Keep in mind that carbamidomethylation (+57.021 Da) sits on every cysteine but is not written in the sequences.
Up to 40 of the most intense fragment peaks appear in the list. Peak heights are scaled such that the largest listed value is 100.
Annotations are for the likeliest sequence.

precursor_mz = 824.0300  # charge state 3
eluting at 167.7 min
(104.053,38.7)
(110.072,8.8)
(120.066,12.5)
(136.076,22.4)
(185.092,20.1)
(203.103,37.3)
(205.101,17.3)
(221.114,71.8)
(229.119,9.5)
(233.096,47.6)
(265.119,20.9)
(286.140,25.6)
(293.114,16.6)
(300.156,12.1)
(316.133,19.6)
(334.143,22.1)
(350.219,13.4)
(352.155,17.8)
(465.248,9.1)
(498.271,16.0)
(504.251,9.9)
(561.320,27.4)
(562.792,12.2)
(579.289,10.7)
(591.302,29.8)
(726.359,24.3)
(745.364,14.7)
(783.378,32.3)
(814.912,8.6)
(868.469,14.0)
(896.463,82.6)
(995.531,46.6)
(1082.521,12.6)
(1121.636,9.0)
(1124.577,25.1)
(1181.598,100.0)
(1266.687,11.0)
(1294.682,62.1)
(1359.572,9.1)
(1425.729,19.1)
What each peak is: 745.364 y6 | 1359.572 y11 | 293.114 b2 | 265.119 a2 | 104.053 Imm-M | 110.072 Imm-H | 136.076 Imm-Y
Proposed peptides:
* YEEYDNAIITMMNHPTDAWR (45%)
* YEEYDNAILTMMNHPTDAWR (15%)
Precursor neutral mass: 2469.068 Da

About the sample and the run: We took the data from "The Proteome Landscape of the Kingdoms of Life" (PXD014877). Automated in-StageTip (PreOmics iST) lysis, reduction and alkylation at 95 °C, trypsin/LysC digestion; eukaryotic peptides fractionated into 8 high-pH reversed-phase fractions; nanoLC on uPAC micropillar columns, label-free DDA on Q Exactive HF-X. Experimental condition: organism: Gallus gallus; fraction: high-pH fraction 7. Cleaved with trypsin. Fragmentation used: HCD.